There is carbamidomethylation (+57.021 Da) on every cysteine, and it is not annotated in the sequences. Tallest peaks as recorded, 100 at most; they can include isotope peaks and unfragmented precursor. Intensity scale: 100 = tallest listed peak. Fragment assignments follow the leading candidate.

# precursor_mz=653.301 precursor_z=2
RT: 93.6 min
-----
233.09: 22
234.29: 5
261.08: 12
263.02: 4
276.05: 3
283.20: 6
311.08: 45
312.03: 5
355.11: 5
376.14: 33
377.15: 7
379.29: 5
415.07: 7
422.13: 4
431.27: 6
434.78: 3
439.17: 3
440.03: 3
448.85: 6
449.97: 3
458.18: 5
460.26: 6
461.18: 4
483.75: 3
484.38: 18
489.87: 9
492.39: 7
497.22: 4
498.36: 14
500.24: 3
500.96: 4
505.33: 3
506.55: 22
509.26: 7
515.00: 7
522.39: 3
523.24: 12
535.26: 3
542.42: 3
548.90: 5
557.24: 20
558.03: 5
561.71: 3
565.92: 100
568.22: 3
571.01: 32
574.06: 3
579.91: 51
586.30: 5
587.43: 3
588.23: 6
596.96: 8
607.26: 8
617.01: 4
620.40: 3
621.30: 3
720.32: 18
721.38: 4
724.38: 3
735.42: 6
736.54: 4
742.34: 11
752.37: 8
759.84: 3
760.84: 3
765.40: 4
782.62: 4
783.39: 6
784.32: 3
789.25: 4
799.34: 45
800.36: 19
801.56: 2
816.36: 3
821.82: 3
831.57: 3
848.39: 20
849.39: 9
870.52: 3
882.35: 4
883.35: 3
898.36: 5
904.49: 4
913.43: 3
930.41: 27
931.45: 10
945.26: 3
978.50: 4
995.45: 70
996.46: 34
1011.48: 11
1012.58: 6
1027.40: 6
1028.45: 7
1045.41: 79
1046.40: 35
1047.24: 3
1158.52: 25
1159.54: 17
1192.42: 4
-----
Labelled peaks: 311.08 (y2), 458.18 (y3), 586.30 (y4), 742.34 (y5), 799.34 (y6), 930.41 (y7), 1045.41 (y8), 523.24 (y8^2), 1192.42 (y9), 261.08 (b2), 376.14 (b3), 720.32 (b6), 848.39 (b7), 995.45 (b8), 498.36 (b8^2), 1158.52 (b9), 579.91 (b9^2), 568.22 (y4-18), 724.38 (y5-18), 1027.40 (y8-18), 978.50 (b8-17), 233.09 (a2), 377.15 (b3+i), 721.38 (b6+i), 800.36 (y6+i), 849.39 (b7+i), 931.45 (y7+i), 996.46 (b8+i), 1046.40 (y8+i), 1159.54 (b9+i)
Possible peptides:
#1 LFDMGRQFYE | secure, 99%
Protein's organism: Schizosaccharomyces pombe | Observed mass: 1304.587 Da

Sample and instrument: The sample is from Schizosaccharomyces pombe OY26. Cells lysed in RIPA with protease inhibitors, short in-gel run on 4-12% Bis-Tris gel, reduction/alkylation, in-gel digestion (AspN or GluC, 16 h), C18 StageTip desalting; nanoLC C18 110 min gradient, Orbitrap Elite, top-20 CID in ion trap. Recorded for this sample: strain: oy26; material: whole cell lysate; extract: in-gel digest with GluC. Proteins were proteolysed with Glu-C. These are CID spectra acquired on LTQ Orbitrap Elite. Fragments were measured at unit resolution, so match them within 0.5 m/z.